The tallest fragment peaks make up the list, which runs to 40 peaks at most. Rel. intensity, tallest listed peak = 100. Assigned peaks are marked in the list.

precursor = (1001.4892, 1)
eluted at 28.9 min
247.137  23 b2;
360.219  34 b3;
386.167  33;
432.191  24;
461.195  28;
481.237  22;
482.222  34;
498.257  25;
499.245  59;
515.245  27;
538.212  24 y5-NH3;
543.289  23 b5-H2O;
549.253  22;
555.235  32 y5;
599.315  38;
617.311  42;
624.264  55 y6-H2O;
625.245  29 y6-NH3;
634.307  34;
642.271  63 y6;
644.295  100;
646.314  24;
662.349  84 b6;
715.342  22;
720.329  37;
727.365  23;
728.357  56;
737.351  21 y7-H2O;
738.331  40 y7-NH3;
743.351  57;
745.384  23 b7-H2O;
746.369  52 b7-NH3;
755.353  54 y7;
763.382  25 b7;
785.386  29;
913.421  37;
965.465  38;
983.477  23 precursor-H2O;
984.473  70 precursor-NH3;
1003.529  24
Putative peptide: FVISNTTGY (confident)
Modifications: none
Molecular formula: C46H68N10O15
Calculated mass: 1000.4866 Da
Precursor error: -4.6 ppm
Share of listed intensity explained: 45%
Cleavages seen: 5 of 8
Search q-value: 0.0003
Protein: Protein farnesyltransferase/geranylgeranyltransferase type-1 subunit alpha (FNTA, P49354)
Neutral mass: 1000.482 Da

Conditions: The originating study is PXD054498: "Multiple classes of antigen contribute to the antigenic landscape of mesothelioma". The specimen is from Homo sapiens. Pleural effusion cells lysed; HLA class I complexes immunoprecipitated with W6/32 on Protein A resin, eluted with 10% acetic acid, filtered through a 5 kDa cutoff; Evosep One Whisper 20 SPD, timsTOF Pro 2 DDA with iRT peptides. Sample details: material: pleural effusion cells; clinical group: epithelioid malignant pleural mesothelioma; extract: HLA class I peptides (W6/32 immunoprecipitation). Digestion protocol: none (no protease). MS instrument: Bruker Daltonics timsTOF series.